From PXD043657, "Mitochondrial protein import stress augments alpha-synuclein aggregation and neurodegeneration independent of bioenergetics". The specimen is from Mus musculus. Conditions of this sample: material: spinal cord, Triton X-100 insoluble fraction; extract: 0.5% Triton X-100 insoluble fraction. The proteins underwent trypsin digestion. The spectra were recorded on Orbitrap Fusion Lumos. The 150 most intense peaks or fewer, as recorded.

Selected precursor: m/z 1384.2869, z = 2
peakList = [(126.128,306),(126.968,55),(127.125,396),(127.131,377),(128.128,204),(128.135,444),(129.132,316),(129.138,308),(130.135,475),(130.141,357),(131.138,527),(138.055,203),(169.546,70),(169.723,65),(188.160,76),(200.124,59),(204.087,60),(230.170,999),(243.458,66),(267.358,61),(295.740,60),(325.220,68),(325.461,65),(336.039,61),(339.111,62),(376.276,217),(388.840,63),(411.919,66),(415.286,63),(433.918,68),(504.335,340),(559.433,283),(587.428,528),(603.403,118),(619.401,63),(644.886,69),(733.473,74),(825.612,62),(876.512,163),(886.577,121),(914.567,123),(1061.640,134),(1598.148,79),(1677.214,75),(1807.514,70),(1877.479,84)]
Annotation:
376.276,y1 +K(tmt)
504.335,y2 +Q
603.403,y3 +V
876.512,y5 +SW
587.428,b1 +(tmt)-K(tmt)
914.567,b4 +PTE
1061.640,b5 +F
559.433,a1
886.577,a4
230.170,tag ion
126.128,reporter ion
127.125,reporter ion
127.131,reporter ion
128.128,reporter ion
128.135,reporter ion
129.132,reporter ion
129.138,reporter ion
130.135,reporter ion
130.141,reporter ion
131.138,reporter ion
Proposed peptide: (tmt)-K(tmt)PTEFIGGVSSTTQSWVQK(tmt)
Match probability: 90%
Next best: nothing close
Theoretical neutral mass: 2766.5525 Da; Backbone bonds with an ion: 7 of 18; Precursor neutral mass: 2766.559 Da; Order not fixed by the main ion series: P2-E4, I6-Q14, S15-W16